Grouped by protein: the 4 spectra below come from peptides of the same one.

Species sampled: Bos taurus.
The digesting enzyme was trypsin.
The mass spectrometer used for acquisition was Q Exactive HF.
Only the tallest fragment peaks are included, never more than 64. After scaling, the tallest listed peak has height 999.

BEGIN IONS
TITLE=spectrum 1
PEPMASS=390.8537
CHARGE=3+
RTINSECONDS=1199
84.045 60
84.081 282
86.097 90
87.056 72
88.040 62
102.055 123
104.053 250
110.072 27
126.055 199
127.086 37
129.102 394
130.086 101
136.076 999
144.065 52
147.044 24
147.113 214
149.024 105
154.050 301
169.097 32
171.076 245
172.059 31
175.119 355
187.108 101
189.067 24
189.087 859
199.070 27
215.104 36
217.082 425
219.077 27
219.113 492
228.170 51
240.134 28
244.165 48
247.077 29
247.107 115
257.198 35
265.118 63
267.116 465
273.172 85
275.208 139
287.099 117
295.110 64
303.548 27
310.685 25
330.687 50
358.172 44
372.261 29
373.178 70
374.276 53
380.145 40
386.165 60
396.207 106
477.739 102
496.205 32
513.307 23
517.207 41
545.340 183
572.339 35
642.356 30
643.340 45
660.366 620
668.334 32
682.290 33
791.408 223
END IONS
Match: SEYMDGNVKK
Probability: 0.99
Fragment matches:
147.113,y1 +K
275.208,y2 +K
374.276,y3 +V
545.340,y5 +GN
273.172,y5^2+
660.366,y6 +D
330.687,y6^2+
791.408,y7 +M
396.207,y7^2+
477.739,y8^2+ +Y
217.082,b2 +SE
380.145,b3 +Y
129.102,y1-H2O
130.086,y1-NH3
257.198,y2-H2O
642.356,y6-H2O
643.340,y6-NH3
199.070,b2-H2O
189.087,a2
219.077,int(MD-CO)
228.170,int(VK)
247.077,int(MD)
267.116,int(YM-CO)
287.099,int(DGN)
295.110,int(YM)
386.165,int(DGNV)
84.045,immonium E-H2O
84.081,immonium K-NH3
87.056,immonium N
88.040,immonium D
102.055,immonium E
104.053,immonium M
136.076,immonium Y

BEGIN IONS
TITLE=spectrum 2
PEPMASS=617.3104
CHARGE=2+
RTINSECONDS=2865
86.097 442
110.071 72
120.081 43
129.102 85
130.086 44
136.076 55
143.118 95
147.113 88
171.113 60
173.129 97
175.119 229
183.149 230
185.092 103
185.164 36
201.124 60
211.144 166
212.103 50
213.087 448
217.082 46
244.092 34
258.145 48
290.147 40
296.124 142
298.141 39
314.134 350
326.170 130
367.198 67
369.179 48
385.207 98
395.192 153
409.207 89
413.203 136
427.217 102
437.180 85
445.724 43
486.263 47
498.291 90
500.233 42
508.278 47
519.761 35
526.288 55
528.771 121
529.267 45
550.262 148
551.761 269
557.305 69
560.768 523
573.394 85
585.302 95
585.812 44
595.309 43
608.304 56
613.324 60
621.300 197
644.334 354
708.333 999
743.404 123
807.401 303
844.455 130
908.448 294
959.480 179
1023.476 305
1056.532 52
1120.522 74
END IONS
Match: LPDTVSAIM[Oxidation]DR
Probability: 0.99
Fragment matches:
175.119,y1 +R
290.147,y2 +D
437.180,y3 +M[Oxidation]
550.262,y4 +I
621.300,y5 +A
708.333,y6 +S
807.401,y7 +V
908.448,y8 +T
1023.476,y9 +D
1120.522,y10 +P
560.768,y10^2+
211.144,b2 +LP
326.170,b3 +D
427.217,b4 +T
526.288,b5 +V
613.324,b6 +S
486.263,y4-CH4SO
557.305,y5-CH4SO
644.334,y6-CH4SO
743.404,y7-CH4SO
844.455,y8-CH4SO
445.724,y8-H2O^2+
959.480,y9-CH4SO
1056.532,y10-CH4SO
528.771,y10-CH4SO^2+
551.761,y10-H2O^2+
409.207,b4-H2O
508.278,b5-H2O
595.309,b6-H2O
183.149,a2
498.291,a5
608.304,precursor-H2O^2+
173.129,int(TV-CO)
185.092,int(PD-CO)
201.124,int(TV)
213.087,int(PD)
217.082,int(DT)
258.145,int(VSA)
296.124,int(PDT-H2O)
314.134,int(PDT)
413.203,int(PDTV)
500.233,int(PDTVS)
86.097,immonium L/I

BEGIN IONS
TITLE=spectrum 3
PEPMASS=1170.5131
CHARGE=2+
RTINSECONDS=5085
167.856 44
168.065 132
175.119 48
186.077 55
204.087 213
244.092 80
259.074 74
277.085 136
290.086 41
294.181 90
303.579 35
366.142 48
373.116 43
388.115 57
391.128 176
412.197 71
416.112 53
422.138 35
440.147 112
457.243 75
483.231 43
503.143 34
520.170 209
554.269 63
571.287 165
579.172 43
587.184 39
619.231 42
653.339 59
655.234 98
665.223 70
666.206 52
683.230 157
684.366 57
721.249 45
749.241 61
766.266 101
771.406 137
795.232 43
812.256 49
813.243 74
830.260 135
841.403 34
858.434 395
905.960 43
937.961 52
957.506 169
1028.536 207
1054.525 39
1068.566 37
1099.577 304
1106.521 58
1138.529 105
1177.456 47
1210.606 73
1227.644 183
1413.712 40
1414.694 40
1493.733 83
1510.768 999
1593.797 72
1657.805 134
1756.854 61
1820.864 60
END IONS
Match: NEM[Oxidation]EYM[Oxidation]PWQAAVSSLNYFK
Probability: 0.90
Fragment matches:
294.181,y2 +FK
457.243,y3 +Y
571.287,y4 +N
684.366,y5 +L
771.406,y6 +S
858.434,y7 +S
957.506,y8 +V
1028.536,y9 +A
1099.577,y10 +A
1227.644,y11 +Q
1413.712,y12 +W
1510.768,y13 +P
1657.805,y14 +M[Oxidation]
1820.864,y15 +Y
244.092,b2 +NE
391.128,b3 +M[Oxidation]
520.170,b4 +E
683.230,b5 +Y
830.260,b6 +M[Oxidation]
554.269,y4-NH3
841.403,y7-NH3
1210.606,y11-NH3
1493.733,y13-NH3
1593.797,y14-CH4SO
373.116,b3-H2O
503.143,b4-NH3
619.231,b5-CH4SO
665.223,b5-H2O
666.206,b5-NH3
766.266,b6-CH4SO
812.256,b6-H2O
813.243,b6-NH3
1177.456,b9-CH4SO
655.234,a5
259.074,int(EM[Oxidation]-H2O)
277.085,int(EM[Oxidation])
412.197,int(PWQ)
422.138,int(M[Oxidation]EY-H2O)
440.147,int(M[Oxidation]EY)
483.231,int(PWQA)
587.184,int(M[Oxidation]EYM[Oxidation])
653.339,int(PWQAAV)

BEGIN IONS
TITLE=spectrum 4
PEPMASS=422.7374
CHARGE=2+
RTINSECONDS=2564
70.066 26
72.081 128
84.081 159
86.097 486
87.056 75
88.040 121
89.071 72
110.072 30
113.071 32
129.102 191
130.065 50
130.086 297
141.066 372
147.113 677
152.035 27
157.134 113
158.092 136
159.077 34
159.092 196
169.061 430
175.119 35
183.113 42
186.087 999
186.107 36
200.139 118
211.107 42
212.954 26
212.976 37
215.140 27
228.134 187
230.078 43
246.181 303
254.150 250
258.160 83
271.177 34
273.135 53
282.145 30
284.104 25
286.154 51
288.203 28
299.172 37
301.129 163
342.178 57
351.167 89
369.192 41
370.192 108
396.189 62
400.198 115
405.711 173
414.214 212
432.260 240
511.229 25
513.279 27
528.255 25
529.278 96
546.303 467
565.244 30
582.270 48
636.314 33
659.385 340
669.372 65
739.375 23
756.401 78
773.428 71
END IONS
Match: ANINWVK
Probability: 0.99
Fragment matches:
147.113,y1 +K
246.181,y2 +V
432.260,y3 +W
546.303,y4 +N
659.385,y5 +I
773.428,y6 +N
186.087,b2 +AN
299.172,b3 +I
129.102,y1-H2O
130.086,y1-NH3
529.278,y4-NH3
756.401,y6-NH3
169.061,b2-NH3
282.145,b3-NH3
396.189,b4-NH3
582.270,b5-NH3
158.092,a2
271.177,a3
200.139,int(NI-CO)
228.134,int(NI)
258.160,int(WV-CO)
273.135,int(NW-CO)
286.154,int(WV)
301.129,int(NW)
342.178,int(NIN)
400.198,int(NWV)
414.214,int(INW)
513.279,int(INWV)
528.255,int(NINW)
72.081,immonium V
84.081,immonium K-NH3
86.097,immonium L/I
87.056,immonium N
159.092,immonium W

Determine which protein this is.
Aminopeptidase N (ANPEP, P79098).

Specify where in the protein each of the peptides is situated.
SEYMDGNVKK (193-202), LPDTVSAIMDR (530-540), NEMEYMPWQAAVSSLNYFK (687-705), ANINWVK (945-951).

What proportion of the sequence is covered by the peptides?
Coverage by residue: 47 of 965 (5%).